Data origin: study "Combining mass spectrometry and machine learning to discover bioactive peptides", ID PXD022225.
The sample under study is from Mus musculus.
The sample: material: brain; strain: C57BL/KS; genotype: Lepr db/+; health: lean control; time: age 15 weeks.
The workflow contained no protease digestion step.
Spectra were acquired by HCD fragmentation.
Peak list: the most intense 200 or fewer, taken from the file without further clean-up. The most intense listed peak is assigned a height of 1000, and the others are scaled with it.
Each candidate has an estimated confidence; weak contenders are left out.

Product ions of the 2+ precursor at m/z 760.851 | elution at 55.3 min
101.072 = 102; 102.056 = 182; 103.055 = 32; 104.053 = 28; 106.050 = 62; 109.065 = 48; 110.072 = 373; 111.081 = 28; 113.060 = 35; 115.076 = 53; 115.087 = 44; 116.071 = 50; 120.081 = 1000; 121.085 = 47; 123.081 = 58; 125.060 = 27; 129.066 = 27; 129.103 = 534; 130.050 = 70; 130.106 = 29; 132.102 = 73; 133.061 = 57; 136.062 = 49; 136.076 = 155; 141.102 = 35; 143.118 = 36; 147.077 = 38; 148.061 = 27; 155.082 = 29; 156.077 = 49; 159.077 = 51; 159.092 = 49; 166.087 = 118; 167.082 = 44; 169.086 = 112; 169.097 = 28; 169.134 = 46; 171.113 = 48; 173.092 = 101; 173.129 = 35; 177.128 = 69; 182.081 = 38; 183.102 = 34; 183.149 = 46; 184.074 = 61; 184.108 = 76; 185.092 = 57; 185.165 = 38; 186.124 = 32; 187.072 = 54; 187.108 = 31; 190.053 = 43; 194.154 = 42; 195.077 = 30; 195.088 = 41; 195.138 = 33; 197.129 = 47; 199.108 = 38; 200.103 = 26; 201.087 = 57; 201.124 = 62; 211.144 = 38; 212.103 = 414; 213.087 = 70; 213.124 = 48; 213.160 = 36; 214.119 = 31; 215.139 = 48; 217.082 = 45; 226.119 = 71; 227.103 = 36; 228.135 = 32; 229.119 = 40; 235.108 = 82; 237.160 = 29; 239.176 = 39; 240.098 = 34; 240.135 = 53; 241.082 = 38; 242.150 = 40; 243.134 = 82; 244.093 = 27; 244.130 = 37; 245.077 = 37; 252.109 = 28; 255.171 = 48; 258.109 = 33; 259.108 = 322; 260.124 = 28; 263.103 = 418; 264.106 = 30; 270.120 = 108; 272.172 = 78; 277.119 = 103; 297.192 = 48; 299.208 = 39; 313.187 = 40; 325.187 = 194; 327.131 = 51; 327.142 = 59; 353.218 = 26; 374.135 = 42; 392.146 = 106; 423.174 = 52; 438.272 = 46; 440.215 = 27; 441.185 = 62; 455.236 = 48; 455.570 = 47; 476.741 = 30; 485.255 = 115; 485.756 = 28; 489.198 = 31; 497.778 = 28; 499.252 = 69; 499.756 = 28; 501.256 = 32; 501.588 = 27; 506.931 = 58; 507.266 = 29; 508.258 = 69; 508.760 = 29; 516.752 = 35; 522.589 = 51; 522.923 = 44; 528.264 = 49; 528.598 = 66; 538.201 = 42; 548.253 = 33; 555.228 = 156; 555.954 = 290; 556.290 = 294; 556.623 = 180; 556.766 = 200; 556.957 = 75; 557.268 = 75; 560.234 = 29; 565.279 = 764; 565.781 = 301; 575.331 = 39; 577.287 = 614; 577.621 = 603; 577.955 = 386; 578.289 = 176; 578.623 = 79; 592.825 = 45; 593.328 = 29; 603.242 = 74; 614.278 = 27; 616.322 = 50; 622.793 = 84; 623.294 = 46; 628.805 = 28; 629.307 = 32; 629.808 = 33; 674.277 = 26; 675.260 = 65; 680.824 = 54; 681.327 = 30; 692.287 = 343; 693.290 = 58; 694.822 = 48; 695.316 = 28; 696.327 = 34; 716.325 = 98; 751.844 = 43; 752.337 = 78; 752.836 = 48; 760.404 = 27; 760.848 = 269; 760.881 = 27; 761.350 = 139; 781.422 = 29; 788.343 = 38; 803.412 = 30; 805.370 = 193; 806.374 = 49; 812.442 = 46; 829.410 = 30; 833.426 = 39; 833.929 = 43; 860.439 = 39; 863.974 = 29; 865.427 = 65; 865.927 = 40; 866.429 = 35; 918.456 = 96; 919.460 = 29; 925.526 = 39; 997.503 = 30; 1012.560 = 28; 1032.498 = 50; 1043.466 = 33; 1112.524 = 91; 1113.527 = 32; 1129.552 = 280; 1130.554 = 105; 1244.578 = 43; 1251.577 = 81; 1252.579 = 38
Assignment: (+42.01)-SFDPNLLHNNGHN, probability 99%
Theoretical neutral mass: 1519.6804 Da
Explained intensity: 49%
Bond coverage: 12 of 12
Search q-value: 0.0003
Organism: Mus musculus
Neutral mass: 1519.687 Da
Labelled peaks: 102.06 a1 | 110.07 immonium H | 120.08 immonium F | 121.09 immonium F 13C | 130.05 b1 | 133.06 y1 | 184.11 int(PN-CO) | 185.09 int(DP-CO) | 195.09 int(GH) | 212.10 int(PN) | 213.09 int(DP) | 228.14 int(NL) | 235.11 int(FD-CO) | 252.11 y2-H2O | 259.11 b2-H2O | 263.10 int(FD) | 264.11 int(FD) 13C | 270.12 y2 | 277.12 b2 | 325.19 int(PNL) | 327.13 int(DPN) | 327.14 y3 | 374.14 b3-H2O | 392.15 b3 | 423.17 y4-H2O | 438.27 int(PNLL) | 440.22 int(DPNL) | 441.19 y4 | 489.20 b4 | 516.75 y9^2 | 538.20 y5-NH3 | 555.23 y5 | 556.77 y10-NH3^2 | 557.27 y10-NH3^2 13C | 565.28 y10^2 | 565.78 y10^2 13C | 575.33 int(PNLLH) | 603.24 b5 | 614.28 y11-NH3^2 | 622.79 y11^2 | 623.29 y11^2 13C | 675.26 y6-NH3 | 692.29 y6 | 693.29 y6 13C | 694.82 b12^2 | 696.33 y12^2 | 716.33 b6 | 751.84 precursor-H2O^2 | 752.34 precursor-NH3^2 | 752.84 precursor-NH3^2 13C | 760.85 precursor^2 | 761.35 precursor^2 13C | 788.34 y7-NH3 | 805.37 y7 | 806.37 y7 13C | 829.41 b7 | 918.46 y8 | 919.46 y8 13C | 1032.50 y9 | 1112.52 y10-NH3 | 1113.53 y10-NH3 13C | 1129.55 y10 | 1130.55 y10 13C | 1244.58 y11 | 1251.58 b11 | 1252.58 b11 13C